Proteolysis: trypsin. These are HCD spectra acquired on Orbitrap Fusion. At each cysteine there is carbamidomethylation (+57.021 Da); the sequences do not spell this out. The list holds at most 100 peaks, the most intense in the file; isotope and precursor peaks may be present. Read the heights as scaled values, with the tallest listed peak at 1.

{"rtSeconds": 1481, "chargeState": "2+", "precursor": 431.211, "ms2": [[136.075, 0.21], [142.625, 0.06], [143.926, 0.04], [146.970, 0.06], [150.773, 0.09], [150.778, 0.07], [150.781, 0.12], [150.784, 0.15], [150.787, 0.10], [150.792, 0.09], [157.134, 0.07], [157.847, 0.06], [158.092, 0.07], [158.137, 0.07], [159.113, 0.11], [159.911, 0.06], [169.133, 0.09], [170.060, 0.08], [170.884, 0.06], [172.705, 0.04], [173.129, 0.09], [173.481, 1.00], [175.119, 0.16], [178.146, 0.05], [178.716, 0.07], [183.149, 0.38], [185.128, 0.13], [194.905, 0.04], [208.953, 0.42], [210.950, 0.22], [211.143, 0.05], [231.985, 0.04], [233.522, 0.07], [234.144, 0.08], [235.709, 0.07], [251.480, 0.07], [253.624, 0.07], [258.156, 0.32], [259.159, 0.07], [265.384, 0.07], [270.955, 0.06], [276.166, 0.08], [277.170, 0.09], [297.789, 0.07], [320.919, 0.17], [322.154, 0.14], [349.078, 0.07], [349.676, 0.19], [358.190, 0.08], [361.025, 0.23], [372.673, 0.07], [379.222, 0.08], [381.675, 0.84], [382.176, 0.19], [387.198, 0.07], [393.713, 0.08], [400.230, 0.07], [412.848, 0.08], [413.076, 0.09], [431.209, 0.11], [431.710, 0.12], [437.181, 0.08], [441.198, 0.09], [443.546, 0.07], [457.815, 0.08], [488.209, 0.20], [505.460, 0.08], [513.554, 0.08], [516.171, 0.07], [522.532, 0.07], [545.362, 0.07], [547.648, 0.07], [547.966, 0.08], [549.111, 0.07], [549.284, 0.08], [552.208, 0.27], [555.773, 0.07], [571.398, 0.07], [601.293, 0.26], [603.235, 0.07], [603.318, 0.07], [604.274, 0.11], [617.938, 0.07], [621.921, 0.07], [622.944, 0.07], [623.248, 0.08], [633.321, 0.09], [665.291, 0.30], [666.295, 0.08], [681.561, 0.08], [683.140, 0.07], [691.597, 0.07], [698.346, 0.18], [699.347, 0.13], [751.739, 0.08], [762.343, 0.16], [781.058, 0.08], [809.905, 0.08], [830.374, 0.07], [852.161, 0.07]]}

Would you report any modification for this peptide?
Yes. Modification list: oxidation on M6.

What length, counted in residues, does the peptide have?
7 residues in total.

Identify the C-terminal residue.
R, that is, arginine.

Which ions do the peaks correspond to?
* 175.119 = y1 +R
* 322.154 = y2 +M[+15.9949]
* 437.181 = y3 +D
* 552.208 = y4 +D
* 665.291 = y5 +I
* 762.343 = y6 +P
* 381.675 = y6 2+
* 158.092 = y1-NH3
* 258.156 = y2-CH4SO
* 488.209 = y4-CH4SO
* 601.293 = y5-CH4SO
* 698.346 = y6-CH4SO
* 349.676 = y6-CH4SO 2+
* 372.673 = y6-H2O 2+
* 169.133 = a2
* 431.209 = prec 2+
* 259.159 = y2-CH4SO M+1
* 382.176 = y6 2+ M+1
* 666.295 = y5 M+1
* 699.347 = y6-CH4SO M+1

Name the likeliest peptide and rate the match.
VPIDDM[+15.9949]R (confident)

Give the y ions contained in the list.
y1, y2, y3, y4, y5 and y6.

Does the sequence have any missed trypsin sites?
Missed sites: 0.

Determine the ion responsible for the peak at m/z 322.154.
You are looking at y2 at m/z 322.154, which corresponds to the last 2 residues (MR), charge 1+.